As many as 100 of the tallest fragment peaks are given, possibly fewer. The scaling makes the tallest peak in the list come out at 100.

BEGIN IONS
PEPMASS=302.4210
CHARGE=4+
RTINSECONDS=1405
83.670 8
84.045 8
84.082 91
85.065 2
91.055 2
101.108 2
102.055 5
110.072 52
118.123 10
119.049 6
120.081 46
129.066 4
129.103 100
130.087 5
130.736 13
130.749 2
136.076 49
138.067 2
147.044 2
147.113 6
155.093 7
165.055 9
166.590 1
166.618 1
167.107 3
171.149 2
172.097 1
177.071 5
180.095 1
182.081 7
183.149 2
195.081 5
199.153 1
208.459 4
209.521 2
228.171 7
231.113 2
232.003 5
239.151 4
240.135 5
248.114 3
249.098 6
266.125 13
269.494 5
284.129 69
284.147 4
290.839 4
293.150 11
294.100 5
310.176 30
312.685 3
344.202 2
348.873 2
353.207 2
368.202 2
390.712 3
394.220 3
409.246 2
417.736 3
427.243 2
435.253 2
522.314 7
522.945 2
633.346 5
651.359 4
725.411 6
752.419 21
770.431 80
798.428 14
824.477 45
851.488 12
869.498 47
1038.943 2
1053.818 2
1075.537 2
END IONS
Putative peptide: HQKKEFVKY 99%
Mods: none
Backbone bonds with an ion: 7 of 8
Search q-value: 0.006
Taxon: Homo sapiens
Measured neutral mass: 1205.655 Da
Ions assigned:
| m/z | ion |
|---|---|
| 182.081 | y1 |
| 310.176 | y2 |
| 409.246 | y3 |
| 266.125 | b2 |
| 394.220 | b3 |
| 522.314 | b4 |
| 651.359 | b5 |
| 798.428 | b6 |
| 293.150 | y2-17 |
| 248.114 | b2-18 |
| 249.098 | b2-17 |
| 633.346 | b5-18 |
| 390.712 | b6-18(2+) |
| 770.431 | a6 |
| 84.045 | imm(E-18) |
| 84.082 | imm(K-17) |
| 101.108 | imm(K) |
| 102.055 | imm(E) |
| 110.072 | imm(H) |
| 120.081 | imm(F) |
| 136.076 | imm(Y) |

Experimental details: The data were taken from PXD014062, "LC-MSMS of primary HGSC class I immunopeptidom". Origin (species): Homo sapiens. Sample details: material: ovarian tumor tissue; clinical group: high-grade serous ovarian carcinoma; extract: MHC class I immunoprecipitated peptides (W6/32). Was there a digestion step? No, the peptides were measured without protease treatment. Instrument = Q Exactive HF.